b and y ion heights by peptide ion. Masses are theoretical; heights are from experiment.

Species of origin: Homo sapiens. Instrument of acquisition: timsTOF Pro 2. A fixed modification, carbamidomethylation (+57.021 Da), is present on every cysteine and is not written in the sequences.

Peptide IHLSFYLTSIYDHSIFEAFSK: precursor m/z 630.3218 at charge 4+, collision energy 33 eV
x=234.145 y=52 (y2) | x=251.150 y=27 (b2) | x=364.234 y=19 (b3) | x=451.266 y=47 (b4) | x=452.250 y=34 (y4) | x=488.269 y=32 (b8++) |
x=533.272 y=4 (y9++) | x=581.293 y=51 (y5) | x=590.785 y=52 (y10++) | x=598.335 y=62 (b5) | x=669.858 y=4 (b11++) | x=672.317 y=88 (y11++) |
x=728.361 y=33 (y6) | x=728.859 y=39 (y12++) | x=761.398 y=100 (b6) | x=772.375 y=82 (y13++) | x=822.899 y=87 (y14++) | x=839.417 y=46 (b14++) |
x=874.482 y=13 (b7) | x=879.441 y=22 (y15++) | x=895.959 y=50 (b15++) | x=928.477 y=28 (y8) | x=960.973 y=36 (y16++) | x=1062.562 y=10 (b9) |
x=1065.536 y=24 (y9) | x=1180.563 y=20 (y10) | x=1343.627 y=17 (y11)

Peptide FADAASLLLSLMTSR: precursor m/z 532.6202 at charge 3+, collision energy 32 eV
x=363.199 y=53 (y3) | x=405.177 y=55 (b4) | x=476.214 y=69 (b5) | x=494.239 y=100 (y4) | x=563.246 y=68 (b6) | x=607.323 y=60 (y5) |
x=676.330 y=44 (b7) | x=694.355 y=37 (y6) | x=789.414 y=34 (b8) | x=807.439 y=62 (y7) | x=902.498 y=48 (b9) | x=920.523 y=82 (y8)

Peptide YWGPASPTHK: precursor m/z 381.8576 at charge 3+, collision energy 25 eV
x=284.172 y=38 (y2) | x=369.201 y=32 (y7++) | x=385.219 y=51 (y3) | x=397.711 y=17 (y8++) | x=407.171 y=44 (b3) | x=482.272 y=37 (y4) |
x=499.230 y=41 (b9++) | x=504.224 y=21 (b4) | x=569.304 y=67 (y5) | x=575.261 y=33 (b5) | x=640.341 y=56 (y6) | x=737.394 y=25 (y7) |
x=794.416 y=100 (y8)

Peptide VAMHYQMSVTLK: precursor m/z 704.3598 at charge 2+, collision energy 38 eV
x=260.197 y=52 (y2) | x=361.245 y=85 (y3) | x=439.212 y=80 (b4) | x=460.313 y=50 (y4) | x=547.345 y=91 (y5) | x=602.276 y=33 (b5) |
x=678.385 y=85 (y6) | x=730.334 y=45 (b6) | x=806.444 y=66 (y7) | x=861.375 y=100 (b7) | x=948.407 y=80 (b8) | x=969.507 y=66 (y8) |
x=1047.475 y=48 (b9) | x=1106.566 y=35 (y9) | x=1148.523 y=57 (b10) | x=1237.607 y=33 (y10)

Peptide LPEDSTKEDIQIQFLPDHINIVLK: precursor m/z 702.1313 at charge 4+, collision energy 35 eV
x=340.187 y=53 (b3) | x=455.214 y=40 (b4) | x=472.349 y=52 (y4) | x=524.811 y=88 (y9++) | x=542.246 y=60 (b5) | x=564.775 y=59 (b10++) |
x=581.353 y=51 (y10++) | x=586.392 y=48 (y5) | x=628.804 y=70 (b11++) | x=643.293 y=6 (b6) | x=654.887 y=68 (y11++) | x=685.346 y=61 (b12++) |
x=699.476 y=53 (y6) | x=718.917 y=94 (y12++) | x=749.375 y=45 (b13++) | x=771.388 y=30 (b7) | x=775.459 y=91 (y13++) | x=822.909 y=29 (b14++) |
x=836.535 y=38 (y7) | x=839.488 y=56 (y14++) | x=896.030 y=62 (y15++) | x=900.431 y=40 (b8) | x=951.562 y=23 (y8) | x=953.543 y=13 (y16++) |
x=1015.458 y=34 (b9) | x=1018.065 y=97 (y17++) | x=1048.615 y=100 (y9) | x=1110.563 y=28 (b19++) | x=1128.542 y=38 (b10) | x=1161.699 y=47 (y10) |
x=1167.584 y=27 (b20++) | x=1224.126 y=42 (b21++) | x=1256.600 y=31 (b11) | x=1273.661 y=23 (b22++) | x=1308.767 y=12 (y11) | x=1369.685 y=32 (b12)